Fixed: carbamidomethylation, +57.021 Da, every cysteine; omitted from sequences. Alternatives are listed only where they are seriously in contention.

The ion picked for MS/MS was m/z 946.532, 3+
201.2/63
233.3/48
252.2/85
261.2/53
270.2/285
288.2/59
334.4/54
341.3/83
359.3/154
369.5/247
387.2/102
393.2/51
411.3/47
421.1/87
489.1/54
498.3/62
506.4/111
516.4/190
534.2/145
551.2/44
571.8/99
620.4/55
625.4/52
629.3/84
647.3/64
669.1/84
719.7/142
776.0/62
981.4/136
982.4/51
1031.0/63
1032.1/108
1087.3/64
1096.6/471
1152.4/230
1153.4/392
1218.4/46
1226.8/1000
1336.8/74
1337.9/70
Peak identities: y22²⁺ (1096.6); b3-H2O (270.2); y12 or y23²⁺ (1152.4); b5-H2O (516.4); a4 (359.3); b5 (534.2); y15²⁺ (719.7); y20²⁺ (981.4); a5 (506.4); b4 (387.2); b6-H2O (629.3); y14²⁺ (669.1); y14 (1336.8); y14+i (1337.9); b6 (647.3); b2 (201.2); y16²⁺ (776.0); b3 (288.2); y13²⁺ (620.4)
Top candidate: LSSVFIETPISLITPSHGAPLSLGSSVK 90%
Formula: C129H213N31O40
Calculated mass: 2836.5586 Da
Intensity explained: 48%
Bond coverage: 10 of 27
Measured neutral mass: 2836.574 Da

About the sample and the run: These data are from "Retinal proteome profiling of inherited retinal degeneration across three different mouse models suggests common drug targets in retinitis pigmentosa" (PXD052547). Organism(s): Mus musculus. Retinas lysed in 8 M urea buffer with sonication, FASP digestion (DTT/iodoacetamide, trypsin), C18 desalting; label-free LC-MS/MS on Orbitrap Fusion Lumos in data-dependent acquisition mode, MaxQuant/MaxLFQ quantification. Recorded for this sample: material: retina; genotype: RhoP23H/WT heterozygous; health: retinitis pigmentosa model (autosomal dominant). Enzyme used for proteolysis: trypsin. Spectra from Orbitrap Fusion Lumos, fragmentation method HCD. Expect fragment mass errors of up to 0.5 m/z.